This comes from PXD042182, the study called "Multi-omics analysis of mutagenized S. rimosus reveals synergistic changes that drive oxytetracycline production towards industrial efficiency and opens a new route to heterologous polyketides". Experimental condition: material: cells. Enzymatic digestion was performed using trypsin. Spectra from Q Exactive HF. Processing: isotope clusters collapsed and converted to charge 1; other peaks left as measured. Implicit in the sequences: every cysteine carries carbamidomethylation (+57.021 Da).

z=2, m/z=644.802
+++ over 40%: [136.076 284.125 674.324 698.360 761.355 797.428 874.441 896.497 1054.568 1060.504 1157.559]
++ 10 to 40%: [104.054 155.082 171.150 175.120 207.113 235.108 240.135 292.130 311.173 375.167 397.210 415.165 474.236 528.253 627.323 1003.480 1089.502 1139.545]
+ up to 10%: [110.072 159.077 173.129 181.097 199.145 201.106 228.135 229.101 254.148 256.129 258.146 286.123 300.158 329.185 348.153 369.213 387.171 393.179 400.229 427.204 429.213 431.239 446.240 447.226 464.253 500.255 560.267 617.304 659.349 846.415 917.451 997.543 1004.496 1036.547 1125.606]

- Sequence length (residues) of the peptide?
  Length: 12 residues.

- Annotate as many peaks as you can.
  104.054	imm. M
175.120	y1
201.106	a2
229.101	b2
240.135	internal LSG-H2O
258.146	internal LSG
284.125	internal PGE
286.123	b3
300.158	internal GEL
387.171	a4
397.210	internal PGEL
415.165	b4
429.213	y8-NH3^2
431.239	y3
500.255	a5
528.253	b5
617.304	y5
674.324	y6
761.355	y7
874.441	y8
1003.480	y9
1060.504	y10
1139.545	y11-H2O
1157.559	y11

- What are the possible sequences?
  MPGELSGGEQQR
Match confidence: 99%

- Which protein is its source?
  Cell division ATP-binding protein FtsE (ftsE, A0ABY3Z5U8), residues 135 to 146.